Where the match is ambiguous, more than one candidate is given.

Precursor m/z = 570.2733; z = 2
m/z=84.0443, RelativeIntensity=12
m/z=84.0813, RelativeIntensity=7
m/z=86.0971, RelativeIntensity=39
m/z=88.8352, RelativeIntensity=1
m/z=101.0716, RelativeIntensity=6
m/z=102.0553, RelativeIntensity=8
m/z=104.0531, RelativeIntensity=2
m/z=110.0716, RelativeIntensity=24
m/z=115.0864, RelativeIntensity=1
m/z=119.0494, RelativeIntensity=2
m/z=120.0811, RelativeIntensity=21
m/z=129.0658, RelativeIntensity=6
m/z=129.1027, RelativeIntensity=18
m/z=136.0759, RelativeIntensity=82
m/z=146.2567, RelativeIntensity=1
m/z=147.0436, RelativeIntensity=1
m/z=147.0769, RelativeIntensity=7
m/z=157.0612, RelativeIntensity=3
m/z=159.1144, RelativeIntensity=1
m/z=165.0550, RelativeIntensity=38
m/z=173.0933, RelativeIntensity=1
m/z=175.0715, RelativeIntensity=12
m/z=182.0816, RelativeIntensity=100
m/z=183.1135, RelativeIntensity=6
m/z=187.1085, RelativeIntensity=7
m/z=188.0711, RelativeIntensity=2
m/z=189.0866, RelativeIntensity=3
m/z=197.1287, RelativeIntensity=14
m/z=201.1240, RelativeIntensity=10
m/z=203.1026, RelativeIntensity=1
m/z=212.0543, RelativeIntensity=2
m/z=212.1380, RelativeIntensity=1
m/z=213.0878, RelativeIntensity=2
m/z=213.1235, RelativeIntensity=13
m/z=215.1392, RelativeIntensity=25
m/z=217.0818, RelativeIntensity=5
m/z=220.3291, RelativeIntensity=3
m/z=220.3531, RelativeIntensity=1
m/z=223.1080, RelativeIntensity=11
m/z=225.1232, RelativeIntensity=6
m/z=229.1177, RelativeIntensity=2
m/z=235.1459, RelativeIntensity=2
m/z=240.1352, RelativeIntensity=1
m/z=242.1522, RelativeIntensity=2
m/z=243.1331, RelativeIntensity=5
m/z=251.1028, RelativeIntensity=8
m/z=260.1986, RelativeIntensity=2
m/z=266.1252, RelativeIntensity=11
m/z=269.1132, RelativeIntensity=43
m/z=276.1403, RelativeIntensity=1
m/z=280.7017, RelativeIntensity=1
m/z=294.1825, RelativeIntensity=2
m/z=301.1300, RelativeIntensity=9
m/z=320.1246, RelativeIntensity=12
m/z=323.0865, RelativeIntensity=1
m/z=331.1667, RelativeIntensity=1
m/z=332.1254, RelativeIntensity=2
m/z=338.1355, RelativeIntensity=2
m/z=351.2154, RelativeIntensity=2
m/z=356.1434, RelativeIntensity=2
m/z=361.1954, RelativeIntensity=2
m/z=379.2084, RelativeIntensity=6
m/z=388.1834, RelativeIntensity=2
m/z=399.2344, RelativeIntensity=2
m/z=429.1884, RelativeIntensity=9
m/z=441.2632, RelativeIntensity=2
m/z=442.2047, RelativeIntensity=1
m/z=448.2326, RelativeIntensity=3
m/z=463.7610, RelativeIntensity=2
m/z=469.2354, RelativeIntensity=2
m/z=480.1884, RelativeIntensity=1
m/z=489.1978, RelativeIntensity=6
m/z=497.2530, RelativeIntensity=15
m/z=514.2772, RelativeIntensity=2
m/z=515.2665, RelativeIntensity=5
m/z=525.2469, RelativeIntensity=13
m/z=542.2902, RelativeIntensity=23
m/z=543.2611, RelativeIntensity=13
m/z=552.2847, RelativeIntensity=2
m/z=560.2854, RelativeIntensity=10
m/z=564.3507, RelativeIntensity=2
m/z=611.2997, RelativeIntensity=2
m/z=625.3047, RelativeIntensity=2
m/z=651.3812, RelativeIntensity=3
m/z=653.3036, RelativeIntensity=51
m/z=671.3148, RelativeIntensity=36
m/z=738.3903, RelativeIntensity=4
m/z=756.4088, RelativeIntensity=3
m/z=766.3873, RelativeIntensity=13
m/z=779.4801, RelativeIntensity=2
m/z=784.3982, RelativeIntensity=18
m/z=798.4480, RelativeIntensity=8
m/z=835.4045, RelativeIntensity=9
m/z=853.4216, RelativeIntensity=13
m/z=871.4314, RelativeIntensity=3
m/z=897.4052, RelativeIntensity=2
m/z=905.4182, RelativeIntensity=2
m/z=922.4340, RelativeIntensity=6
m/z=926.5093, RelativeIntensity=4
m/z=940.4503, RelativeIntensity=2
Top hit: ELYHQISSY
P(correct): 0.99
Close rivals: none
Mass error: +2.2 ppm
Residues whose order the peaks leave open: E1-L2, Y3-H4
Peaks accounted for:
y_1	182.0816
y_2	269.1132
y_3	356.1434
y_4	469.2354
y_7	897.4052
b_2	243.1331
b_4	543.2611
b_5	671.3148
b_6	784.3982
b_7	871.4314
y_2-H2O	251.1028
y_3-H2O	338.1355
b_2-H2O	225.1232
b_3-H2O	388.1834
b_4-H2O	525.2469
b_5-H2O	653.3036
b_6-H2O	766.3873
b_7-H2O	853.4216
b_8-H2O	940.4503
a_1	102.0553
a_2	215.1392
a_6	756.4088
internal SS-CO	147.0769
internal SS-H2O	157.0612
internal SS	175.0715
internal IS-H2O	183.1135
internal IS	201.1240
internal QI	242.1522
internal HQ	266.1252
internal YH	301.1300
internal HQI	379.2084
internal YHQ	429.1884
imm E-H2O	84.0443
imm L/I	86.0971
imm Q	101.0716
imm H	110.0716
imm Y	136.0759

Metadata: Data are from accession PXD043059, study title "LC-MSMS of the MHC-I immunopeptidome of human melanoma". Sample from Homo sapiens. Sample details: extract: MHC class I immunoprecipitated peptides. No protease was added before measurement. These spectra were measured on orbitrap.